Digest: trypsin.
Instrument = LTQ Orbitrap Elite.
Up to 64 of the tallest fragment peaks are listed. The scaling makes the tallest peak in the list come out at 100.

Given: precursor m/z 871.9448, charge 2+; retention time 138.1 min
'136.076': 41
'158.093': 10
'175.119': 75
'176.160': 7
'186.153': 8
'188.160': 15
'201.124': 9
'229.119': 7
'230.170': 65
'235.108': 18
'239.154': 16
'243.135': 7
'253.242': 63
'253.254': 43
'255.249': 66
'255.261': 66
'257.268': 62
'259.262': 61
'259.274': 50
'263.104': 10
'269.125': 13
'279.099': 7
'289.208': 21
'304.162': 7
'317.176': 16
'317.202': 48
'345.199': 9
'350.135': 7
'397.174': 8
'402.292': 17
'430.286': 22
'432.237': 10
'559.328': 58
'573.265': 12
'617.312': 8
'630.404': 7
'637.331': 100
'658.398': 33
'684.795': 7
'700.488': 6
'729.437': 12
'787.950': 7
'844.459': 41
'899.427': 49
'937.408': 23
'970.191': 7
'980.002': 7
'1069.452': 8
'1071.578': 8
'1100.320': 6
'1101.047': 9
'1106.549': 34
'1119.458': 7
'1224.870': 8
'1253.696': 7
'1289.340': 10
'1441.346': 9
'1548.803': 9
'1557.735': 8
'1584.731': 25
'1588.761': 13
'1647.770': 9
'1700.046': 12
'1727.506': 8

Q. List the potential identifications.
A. (tmt)-SIEVADFDYAVER, 0.99

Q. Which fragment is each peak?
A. 175.119: y1+ +R; 304.162: y2+ +E; 637.331: y5+ +YAV; 899.427: y7+ +FD; 317.202: b1+ +(tmt)-S; 430.286: b2+ +I; 559.328: b3+ +E; 658.398: b4+ +V; 729.437: b5+ +A; 844.459: b6+ +D; 1106.549: b8+ +FD; 158.093: y1-NH3+; 289.208: a1+; 402.292: a2+; 630.404: a4+; 350.135: int(DYA); 136.076: immonium Y; 230.170: intact tag

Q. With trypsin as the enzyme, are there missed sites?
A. It has none.